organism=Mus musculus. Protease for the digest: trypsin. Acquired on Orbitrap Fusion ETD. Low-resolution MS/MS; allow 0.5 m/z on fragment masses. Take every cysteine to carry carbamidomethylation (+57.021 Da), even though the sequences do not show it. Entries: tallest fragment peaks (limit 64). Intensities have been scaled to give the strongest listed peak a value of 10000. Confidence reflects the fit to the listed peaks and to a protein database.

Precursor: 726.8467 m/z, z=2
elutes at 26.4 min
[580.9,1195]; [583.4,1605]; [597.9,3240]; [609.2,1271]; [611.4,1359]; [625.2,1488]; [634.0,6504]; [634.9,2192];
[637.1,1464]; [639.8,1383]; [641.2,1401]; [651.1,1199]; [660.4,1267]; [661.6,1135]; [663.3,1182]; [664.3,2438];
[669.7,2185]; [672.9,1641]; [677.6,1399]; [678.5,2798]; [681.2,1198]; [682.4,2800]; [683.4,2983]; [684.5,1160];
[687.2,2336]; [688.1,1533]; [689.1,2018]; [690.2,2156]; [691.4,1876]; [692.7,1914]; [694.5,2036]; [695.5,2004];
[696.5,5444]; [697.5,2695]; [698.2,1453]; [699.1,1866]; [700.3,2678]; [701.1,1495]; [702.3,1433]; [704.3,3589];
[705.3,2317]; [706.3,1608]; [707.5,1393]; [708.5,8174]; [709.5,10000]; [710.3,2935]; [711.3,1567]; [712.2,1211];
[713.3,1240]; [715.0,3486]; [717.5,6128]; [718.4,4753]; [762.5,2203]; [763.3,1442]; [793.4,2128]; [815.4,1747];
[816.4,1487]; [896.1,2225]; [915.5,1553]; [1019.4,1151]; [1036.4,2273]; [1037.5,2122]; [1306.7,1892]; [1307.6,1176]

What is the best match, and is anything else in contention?
GETENEEFEKLK
ID confidence: 99%

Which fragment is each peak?
y9++ 583.4 | y10++ 634.0 | b6+ 660.4 | y5+ 664.3 | prec-H2O++ 717.5 | y6+ 793.4 | y8+ 1036.4 | b11+ 1306.7 | b11+ M+1 1307.6

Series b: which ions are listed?
b6 and b11.

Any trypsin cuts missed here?
The sequence shows 1: after K10.

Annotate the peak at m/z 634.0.
m/z 634.0 is due to y10++, that is, the last 10 residues (TENEEFEKLK), charge 2+.